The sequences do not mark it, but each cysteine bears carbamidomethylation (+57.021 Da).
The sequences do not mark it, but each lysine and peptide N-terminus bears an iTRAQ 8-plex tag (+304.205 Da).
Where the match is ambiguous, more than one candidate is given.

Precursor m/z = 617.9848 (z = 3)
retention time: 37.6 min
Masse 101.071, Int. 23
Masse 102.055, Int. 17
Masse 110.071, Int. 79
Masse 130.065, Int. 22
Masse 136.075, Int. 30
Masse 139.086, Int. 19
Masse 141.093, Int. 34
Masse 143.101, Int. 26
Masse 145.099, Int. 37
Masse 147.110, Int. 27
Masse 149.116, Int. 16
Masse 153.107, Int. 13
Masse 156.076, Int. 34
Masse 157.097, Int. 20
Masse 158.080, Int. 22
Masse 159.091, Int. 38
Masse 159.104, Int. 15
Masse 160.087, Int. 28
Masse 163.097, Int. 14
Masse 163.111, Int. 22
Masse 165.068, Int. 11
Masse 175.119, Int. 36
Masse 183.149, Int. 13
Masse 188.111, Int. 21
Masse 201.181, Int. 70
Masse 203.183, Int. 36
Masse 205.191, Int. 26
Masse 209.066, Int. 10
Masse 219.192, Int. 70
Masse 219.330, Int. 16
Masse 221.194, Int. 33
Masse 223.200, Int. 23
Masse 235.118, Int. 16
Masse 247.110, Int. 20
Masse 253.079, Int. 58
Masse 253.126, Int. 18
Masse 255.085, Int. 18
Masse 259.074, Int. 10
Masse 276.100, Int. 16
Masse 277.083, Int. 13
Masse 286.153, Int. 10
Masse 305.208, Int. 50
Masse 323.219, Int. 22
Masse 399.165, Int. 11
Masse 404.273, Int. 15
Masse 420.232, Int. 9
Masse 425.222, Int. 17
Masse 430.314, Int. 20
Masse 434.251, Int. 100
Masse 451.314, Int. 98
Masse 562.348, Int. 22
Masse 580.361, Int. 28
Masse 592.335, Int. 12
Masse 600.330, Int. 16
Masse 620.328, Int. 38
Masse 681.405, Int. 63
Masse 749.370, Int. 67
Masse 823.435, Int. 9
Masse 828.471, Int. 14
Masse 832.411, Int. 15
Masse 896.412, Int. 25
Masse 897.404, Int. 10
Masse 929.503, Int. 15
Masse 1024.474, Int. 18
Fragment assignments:
| m/z | ion |
|---|---|
| 101.071 | imm Q |
| 102.055 | imm E |
| 159.091 | imm W |
| 434.251 | b1 |
| 451.314 | y1 |
| 562.348 | y2-H2O |
| 580.361 | y2 |
| 592.335 | a2 |
| 620.328 | b2 |
| 681.405 | y3 |
| 749.370 | b3 |
| 828.471 | y4 |
| 832.411 | b4-CH4SO |
| 896.412 | b4 |
| 1024.474 | b5 |
Sequence: EWEM(ox)QFTEK [99%]
PTMs: oxidation on M4
Formula: C69[13C]14H126N18[15N]2O25S
Theoretical neutral mass: 1850.9334 Da
Matched intensity: 33%
Bonds covered: 8 of 8
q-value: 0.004
Protein match: Progestin membrane receptor component 1 (C7M84_000766, A0A3R7QW84)
Location: 216-224
Protein's organism: Penaeus vannamei

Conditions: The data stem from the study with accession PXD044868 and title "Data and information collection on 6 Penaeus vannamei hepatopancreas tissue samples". Sample source (organism): Penaeus vannamei. Sample details: material: hepatopancreas; treatment: white spot syndrome virus infection; time: 12 h post infection. enzyme=trypsin. Data acquired on Q Exactive HF.